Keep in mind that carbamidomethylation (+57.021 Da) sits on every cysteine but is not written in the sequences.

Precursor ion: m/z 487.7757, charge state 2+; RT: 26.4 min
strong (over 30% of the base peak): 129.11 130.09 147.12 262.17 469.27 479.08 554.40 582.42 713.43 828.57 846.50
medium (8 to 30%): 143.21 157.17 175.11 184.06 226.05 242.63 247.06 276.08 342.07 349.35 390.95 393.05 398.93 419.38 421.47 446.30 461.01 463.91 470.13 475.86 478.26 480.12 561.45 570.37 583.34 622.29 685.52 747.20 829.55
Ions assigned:
- y1 +K, 147.12
- y2 +D, 262.17
- y3 +M, 393.05
- b5, 469.27
- b6 +L, 582.42
- b7 +M, 713.43
- b8 +D, 828.57
- a1, 129.11
- prec-18^2, 479.08
- b6 13C, 583.34
- b8 13C, 829.55
Peptide: RAALGLMDK (confidence 0.99)
Molecular formula: C41H75N13O12S
Calculated monoisotopic mass: 973.5379 Da
Mass error: -1.1 ppm
Intensity explained: 48%
Cleavages seen: 4 of 8
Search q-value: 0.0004
Precursor neutral mass: 973.537 Da
Order not shown by the fragments: R1-G5

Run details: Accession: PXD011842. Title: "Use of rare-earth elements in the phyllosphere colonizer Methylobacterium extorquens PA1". The sample was obtained from Methylorubrum extorquens PA1. Recorded for this sample: strain: PA1; material: bacterial cells; setting: in planta (Arabidopsis thaliana phyllosphere). The peptides result from digestion with trypsin. Spectra from Orbitrap Fusion, fragmentation method HCD. Expect fragment mass errors of up to 0.5 m/z.